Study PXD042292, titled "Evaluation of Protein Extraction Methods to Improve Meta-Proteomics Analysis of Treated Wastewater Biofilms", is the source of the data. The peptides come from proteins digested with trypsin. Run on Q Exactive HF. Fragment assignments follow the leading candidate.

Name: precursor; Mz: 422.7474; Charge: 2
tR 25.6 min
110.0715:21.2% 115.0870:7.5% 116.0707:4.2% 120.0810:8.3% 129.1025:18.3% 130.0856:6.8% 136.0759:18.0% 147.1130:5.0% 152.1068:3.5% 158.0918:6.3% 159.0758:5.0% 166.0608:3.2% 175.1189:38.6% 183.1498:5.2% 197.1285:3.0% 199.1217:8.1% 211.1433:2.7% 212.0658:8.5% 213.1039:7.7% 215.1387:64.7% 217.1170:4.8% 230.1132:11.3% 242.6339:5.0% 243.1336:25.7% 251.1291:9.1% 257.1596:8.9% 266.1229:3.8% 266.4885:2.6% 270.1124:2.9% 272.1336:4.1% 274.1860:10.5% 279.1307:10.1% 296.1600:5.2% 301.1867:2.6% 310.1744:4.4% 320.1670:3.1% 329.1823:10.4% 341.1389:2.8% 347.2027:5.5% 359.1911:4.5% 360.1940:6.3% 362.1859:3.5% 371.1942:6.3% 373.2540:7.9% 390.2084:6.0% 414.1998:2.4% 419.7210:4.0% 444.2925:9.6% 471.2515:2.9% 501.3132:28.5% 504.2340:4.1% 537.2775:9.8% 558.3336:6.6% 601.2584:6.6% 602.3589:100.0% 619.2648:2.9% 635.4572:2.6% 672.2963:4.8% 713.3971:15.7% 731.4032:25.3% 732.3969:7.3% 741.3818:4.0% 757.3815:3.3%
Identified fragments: [(175.1189, "y1"), (274.1860, "y2"), (373.2540, "y3"), (444.2925, "y4"), (501.3132, "y5"), (602.3589, "y6"), (731.4032, "y7"), (243.1336, "b2"), (158.0918, "y1-NH3"), (257.1596, "y2-NH3"), (713.3971, "y7-H2O"), (215.1387, "a2"), (159.0758, "int TG"), (230.1132, "int TGA"), (329.1823, "int TGAV")]
First choice: LETGAVVR 99%
Formula: C36H65N11O12
Theoretical neutral mass: 843.4814 Da
Mass error: -1.4 ppm
Protein: Elongation factor P (efp, S7WXY5)
Species: Acinetobacter junii
Residues the ladder does not order: none